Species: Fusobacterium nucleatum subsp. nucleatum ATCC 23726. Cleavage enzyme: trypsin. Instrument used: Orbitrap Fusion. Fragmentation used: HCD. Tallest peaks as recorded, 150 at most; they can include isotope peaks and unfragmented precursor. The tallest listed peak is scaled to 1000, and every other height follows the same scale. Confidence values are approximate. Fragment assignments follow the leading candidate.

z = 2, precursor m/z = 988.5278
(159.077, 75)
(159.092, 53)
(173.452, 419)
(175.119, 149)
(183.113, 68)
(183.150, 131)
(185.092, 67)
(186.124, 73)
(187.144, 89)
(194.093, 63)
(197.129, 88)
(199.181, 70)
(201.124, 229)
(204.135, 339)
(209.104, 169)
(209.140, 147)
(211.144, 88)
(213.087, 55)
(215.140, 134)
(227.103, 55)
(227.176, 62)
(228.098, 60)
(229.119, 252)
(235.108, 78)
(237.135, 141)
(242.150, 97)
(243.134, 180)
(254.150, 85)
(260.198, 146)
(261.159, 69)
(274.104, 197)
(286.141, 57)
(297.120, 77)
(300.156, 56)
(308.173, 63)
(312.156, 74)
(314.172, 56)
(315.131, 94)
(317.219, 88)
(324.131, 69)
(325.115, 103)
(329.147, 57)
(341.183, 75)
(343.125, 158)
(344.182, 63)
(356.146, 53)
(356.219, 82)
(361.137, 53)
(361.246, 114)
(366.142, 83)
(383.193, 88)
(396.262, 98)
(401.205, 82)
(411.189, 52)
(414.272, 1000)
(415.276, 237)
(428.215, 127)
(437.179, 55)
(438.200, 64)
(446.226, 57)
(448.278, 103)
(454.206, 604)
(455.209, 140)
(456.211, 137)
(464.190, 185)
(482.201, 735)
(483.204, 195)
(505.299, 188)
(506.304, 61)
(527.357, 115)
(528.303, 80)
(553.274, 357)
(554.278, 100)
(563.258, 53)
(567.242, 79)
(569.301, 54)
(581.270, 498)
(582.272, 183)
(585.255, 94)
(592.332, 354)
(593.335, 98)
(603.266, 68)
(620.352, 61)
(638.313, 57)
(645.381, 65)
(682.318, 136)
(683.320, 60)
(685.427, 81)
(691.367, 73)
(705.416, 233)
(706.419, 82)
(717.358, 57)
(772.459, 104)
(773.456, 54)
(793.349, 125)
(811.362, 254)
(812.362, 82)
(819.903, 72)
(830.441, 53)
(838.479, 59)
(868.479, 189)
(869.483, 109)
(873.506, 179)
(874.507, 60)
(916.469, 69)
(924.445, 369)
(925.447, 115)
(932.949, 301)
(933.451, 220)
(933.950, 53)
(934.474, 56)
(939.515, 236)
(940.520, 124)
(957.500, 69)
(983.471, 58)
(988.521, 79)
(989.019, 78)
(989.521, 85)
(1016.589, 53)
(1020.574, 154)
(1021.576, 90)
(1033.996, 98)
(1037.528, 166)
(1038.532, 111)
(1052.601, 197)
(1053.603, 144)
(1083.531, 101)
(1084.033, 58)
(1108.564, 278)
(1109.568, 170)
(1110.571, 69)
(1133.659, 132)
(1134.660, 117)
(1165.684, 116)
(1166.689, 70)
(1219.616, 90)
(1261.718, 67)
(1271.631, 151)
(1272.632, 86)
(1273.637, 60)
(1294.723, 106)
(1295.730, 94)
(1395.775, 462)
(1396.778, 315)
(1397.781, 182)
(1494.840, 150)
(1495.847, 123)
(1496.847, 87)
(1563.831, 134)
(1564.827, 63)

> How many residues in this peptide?
19 residues.

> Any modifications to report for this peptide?
Yes, deamidation on N3.

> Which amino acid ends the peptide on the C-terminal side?
The residue is lysine (K).

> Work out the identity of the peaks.
b2	159.077
int VT-H2O	183.113
int TL-CO	187.144
int TL-H2O	197.129
int IL-CO	199.181
int VT	201.124
int AH	209.104
int HV-CO	209.140
int TL	215.140
int IL	227.176
int AY	235.108
int HV	237.135
int EI	243.134
y2	260.198
b3	274.104
int AHV	308.173
int N[Deamidated]AH	324.131
int TEI	344.182
int EIL	356.219
y3	361.246
y4	448.278
a5	454.206
a5 iso1	455.209
b5-H2O	464.190
b5	482.201
b5 iso1	483.204
y5	505.299
y5 iso1	506.304
a6	553.274
a6 iso1	554.278
b6-H2O	563.258
b6	581.270
b6 iso1	582.272
y6	592.332
y6 iso1	593.335
b7	682.318
b7 iso1	683.320
y7	705.416
y7 iso1	706.419
b8-H2O	793.349
b8	811.362
b8 iso1	812.362
y8	868.479
y8 iso1	869.483
b9	924.445
b9 iso1	925.447
y9	939.515
y9 iso1	940.520
p 2+	988.521
p 2+ iso1	989.019
p 2+ iso2	989.521
b10	1037.528
b10 iso1	1038.532
y10	1052.601
y10 iso1	1053.603
b11	1108.564
b11 iso1	1109.568
b11 iso2	1110.571
y11	1165.684
y11 iso1	1166.689
b12	1271.631
b12 iso1	1272.632
b12 iso2	1273.637
y12	1294.723
y12 iso1	1295.730
y13	1395.775
y13 iso1	1396.778
y13 iso2	1397.781
y14	1494.840
y14 iso1	1495.847
y14 iso2	1496.847

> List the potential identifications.
TGN[Deamidated]AHVTEILAYLSGSTLK
Assignment confidence: 0.90